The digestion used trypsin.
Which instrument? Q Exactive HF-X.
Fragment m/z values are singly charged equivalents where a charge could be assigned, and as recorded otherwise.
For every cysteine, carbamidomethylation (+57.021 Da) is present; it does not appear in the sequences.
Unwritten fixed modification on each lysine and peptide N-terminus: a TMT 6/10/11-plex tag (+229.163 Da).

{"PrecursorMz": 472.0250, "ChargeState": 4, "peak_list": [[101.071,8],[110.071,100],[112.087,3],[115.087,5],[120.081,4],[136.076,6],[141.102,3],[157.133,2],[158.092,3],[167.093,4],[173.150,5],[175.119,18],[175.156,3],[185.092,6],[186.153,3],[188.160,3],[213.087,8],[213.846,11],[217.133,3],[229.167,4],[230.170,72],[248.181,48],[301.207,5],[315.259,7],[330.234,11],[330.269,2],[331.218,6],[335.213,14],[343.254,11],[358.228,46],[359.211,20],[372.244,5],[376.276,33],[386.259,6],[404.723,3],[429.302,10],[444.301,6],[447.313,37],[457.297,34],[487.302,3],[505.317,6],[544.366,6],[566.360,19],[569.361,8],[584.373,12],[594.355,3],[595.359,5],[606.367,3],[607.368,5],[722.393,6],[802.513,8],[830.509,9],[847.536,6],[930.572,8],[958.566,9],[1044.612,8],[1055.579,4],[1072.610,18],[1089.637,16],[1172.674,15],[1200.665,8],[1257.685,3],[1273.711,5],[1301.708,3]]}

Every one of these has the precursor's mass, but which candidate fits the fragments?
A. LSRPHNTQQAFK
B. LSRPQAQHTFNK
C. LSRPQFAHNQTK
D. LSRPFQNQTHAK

D, that is, LSRPFQNQTHAK.

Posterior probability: 99%
Fragment ions: 110.07 -> immonium H, 230.17 -> tag ion, 447.31 -> y2, 376.28 -> y1, 566.36 -> y3-18, 1072.61 -> b7, 1172.67 -> a8, 584.37 -> y3, 343.25 -> b1, 429.30 -> y2-18, 958.57 -> b6, 830.51 -> b5, 1044.61 -> a7, 802.51 -> a5, 101.07 -> immonium Q, 930.57 -> a6, 569.36 -> b3-17, 1200.67 -> b8, 315.26 -> a1, 120.08 -> immonium F, 1055.58 -> y7, 112.09 -> immonium R-17, 1301.71 -> b9